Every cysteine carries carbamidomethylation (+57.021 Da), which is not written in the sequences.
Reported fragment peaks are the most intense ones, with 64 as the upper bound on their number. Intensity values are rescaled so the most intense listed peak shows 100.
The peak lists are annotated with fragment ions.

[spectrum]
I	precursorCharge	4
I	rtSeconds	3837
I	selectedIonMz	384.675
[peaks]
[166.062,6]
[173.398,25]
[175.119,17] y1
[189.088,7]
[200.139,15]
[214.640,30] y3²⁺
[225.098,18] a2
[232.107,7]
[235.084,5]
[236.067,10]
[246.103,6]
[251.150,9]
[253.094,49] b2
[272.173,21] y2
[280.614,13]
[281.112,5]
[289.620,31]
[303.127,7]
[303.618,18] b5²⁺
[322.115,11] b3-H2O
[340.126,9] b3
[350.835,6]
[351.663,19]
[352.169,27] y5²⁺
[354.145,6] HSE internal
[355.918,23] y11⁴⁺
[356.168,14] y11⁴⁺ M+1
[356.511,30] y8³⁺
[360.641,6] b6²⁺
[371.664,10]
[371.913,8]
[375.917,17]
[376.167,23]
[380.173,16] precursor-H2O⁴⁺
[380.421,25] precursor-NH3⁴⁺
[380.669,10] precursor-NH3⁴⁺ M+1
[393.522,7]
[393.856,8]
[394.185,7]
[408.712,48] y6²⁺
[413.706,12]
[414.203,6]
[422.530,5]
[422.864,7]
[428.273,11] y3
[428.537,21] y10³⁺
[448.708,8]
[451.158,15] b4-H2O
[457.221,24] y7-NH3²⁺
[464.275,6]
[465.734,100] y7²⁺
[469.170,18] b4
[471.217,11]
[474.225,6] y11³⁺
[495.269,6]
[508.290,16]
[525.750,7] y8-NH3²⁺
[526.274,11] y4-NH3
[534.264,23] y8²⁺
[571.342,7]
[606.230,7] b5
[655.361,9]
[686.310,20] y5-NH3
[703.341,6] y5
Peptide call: DHSEHNICDRPR
ID confidence: very strong, 99%
Also possible: nothing close
Modifications: only the fixed ones; Chemical formula: C60H94N24O22S; Monoisotopic mass: 1534.6695 Da; Explained intensity: 65%; Backbone bonds with an ion: 10 of 11; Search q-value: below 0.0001; Measured neutral mass: 1534.671 Da

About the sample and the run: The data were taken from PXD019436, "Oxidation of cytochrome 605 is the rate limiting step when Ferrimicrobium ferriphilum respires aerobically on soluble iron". The origin of the sample is Ferrimicrobium acidiphilum DSM 19497. Sample details: run type: fraction series; strain: DSM 19497; material: cells; fraction: basic reverse phase fraction 01. Proteolysis: trypsin. MS2 spectra: HCD, acquired on Orbitrap Fusion.